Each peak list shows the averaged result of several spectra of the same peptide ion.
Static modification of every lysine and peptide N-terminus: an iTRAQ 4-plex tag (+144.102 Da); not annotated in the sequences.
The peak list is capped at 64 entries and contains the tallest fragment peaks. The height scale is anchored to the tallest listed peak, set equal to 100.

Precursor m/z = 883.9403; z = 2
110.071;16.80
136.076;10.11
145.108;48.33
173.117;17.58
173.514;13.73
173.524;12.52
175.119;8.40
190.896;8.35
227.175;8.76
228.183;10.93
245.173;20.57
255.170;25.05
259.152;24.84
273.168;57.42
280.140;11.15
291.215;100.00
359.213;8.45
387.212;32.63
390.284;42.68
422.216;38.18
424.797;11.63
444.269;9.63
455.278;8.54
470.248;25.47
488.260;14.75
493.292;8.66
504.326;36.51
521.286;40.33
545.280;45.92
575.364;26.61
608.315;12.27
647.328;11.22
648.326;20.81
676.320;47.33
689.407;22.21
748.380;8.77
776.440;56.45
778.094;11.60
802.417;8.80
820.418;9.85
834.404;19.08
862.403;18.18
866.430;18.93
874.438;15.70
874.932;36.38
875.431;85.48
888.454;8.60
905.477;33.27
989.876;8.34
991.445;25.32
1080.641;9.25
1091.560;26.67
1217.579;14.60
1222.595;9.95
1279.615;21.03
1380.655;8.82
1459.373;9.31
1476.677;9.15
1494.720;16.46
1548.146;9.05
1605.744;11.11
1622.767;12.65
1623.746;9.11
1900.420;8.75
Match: QNTGMWESNANVK (prob. 0.99)
PTMs: only the fixed ones; Elemental formula: C69[13C]6H119N21[15N]2O24S; Calculated monoisotopic mass: 1765.8661 Da; Bond coverage: 12 of 12
Fragment annotation: 145.108 is whole tag; 245.173 is a1; 273.168 is b1; 291.215 is y1; 359.213 is a2; 387.212 is b2; 390.284 is y2; 470.248 is b3-H2O; 488.260 is b3; 504.326 is y3; 545.280 is b4; 575.364 is y4; 648.326 is a5; 676.320 is b5; 689.407 is y5; 776.440 is y6; 834.404 is a6; 862.403 is b6; 874.932 is precursor-H2O^2; 875.431 is precursor-NH3^2; 888.454 is y7-NH3; 905.477 is y7; 991.445 is b7; 1091.560 is y8; 1222.595 is y9; 1279.615 is y10; 1476.677 is b12; 1494.720 is y12

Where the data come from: Sample organism: Plasmodium falciparum. Peptides were fragmented with HCD.